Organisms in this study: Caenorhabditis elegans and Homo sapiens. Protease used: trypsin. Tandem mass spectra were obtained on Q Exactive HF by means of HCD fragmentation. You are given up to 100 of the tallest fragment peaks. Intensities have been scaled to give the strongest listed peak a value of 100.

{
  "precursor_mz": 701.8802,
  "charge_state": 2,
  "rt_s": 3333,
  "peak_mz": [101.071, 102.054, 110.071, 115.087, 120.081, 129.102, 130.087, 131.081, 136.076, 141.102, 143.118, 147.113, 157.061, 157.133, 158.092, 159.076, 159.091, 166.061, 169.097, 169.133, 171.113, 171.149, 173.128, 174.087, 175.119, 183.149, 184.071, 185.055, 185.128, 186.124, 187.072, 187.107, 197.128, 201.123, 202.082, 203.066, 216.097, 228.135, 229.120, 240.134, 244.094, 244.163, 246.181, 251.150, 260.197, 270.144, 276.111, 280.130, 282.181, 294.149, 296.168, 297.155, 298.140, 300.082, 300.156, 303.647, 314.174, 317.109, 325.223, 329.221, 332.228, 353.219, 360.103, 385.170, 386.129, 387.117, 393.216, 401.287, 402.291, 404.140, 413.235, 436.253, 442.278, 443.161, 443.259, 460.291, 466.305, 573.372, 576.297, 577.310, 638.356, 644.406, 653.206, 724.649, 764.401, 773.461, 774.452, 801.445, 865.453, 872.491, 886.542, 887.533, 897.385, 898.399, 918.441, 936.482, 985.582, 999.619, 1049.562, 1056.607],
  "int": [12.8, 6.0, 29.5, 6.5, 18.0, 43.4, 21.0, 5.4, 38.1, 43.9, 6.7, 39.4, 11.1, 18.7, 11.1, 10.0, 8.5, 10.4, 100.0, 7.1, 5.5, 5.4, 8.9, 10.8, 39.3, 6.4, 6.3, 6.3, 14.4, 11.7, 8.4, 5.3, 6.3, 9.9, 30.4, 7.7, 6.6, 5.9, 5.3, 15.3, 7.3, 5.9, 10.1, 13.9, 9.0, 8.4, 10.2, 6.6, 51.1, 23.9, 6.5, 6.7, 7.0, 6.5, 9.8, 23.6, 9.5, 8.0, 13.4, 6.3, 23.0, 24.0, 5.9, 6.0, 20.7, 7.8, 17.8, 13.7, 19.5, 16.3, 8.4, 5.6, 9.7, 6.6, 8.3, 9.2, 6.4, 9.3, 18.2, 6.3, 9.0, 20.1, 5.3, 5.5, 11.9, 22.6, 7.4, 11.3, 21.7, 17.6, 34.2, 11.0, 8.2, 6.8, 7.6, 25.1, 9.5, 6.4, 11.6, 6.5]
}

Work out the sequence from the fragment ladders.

Precursor (2+) at m/z 701.8802: neutral mass 1401.746 Da.

y series, read from the C-terminus, beginning at water plus a proton (19.018):
y1 147.113: +128.095 = K
y2 332.228: +185.115 = K(+57.02)
y3 460.291: +128.063 = Q
y4 573.372: +113.081 = L/I
y5 644.406: +71.034 = A
y6 773.461: +129.055 = E
y7 886.542: +113.081 = L/I
y8 999.619: +113.077 = L/I
From the last y ion to the whole peptide (MH+): 403.13 = a gap, left open

b fragments, read from the N-terminus, starting with one proton (1.007):
b2 202.082: +201.075 = a gap, perhaps N + S
b3 317.109: +115.027 = D
b4 404.140: +87.031 = S

The steps fix {201.075}DSLLEALQK[Carbamidomethyl]K, where a mass stands for residues that they leave open. I and L are not distinguished.

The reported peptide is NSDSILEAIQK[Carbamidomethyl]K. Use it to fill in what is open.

201.075: NS, 201.075 by calculation
The whole peptide comes to 1401.746 Da, against 1401.746 measured.

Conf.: 90%
Interpreted peaks: y1 = 147.113 | y2 = 332.228 | y3 = 460.291 | y4 = 573.372 | y5 = 644.406 | y6 = 773.461 | y7 = 886.542 | y8 = 999.619 | b2 = 202.082 | b3 = 317.109 | b4 = 404.140 | y1-18 = 129.102 | y1-17 = 130.087 | y3-18 = 442.278 | y3-17 = 443.259 | b2-18 = 184.071 | b2-17 = 185.055 | b3-17 = 300.082 | b4-18 = 386.129 | b4-17 = 387.117 | a2 = 174.087 | imm. Q = 101.071 | imm. E = 102.054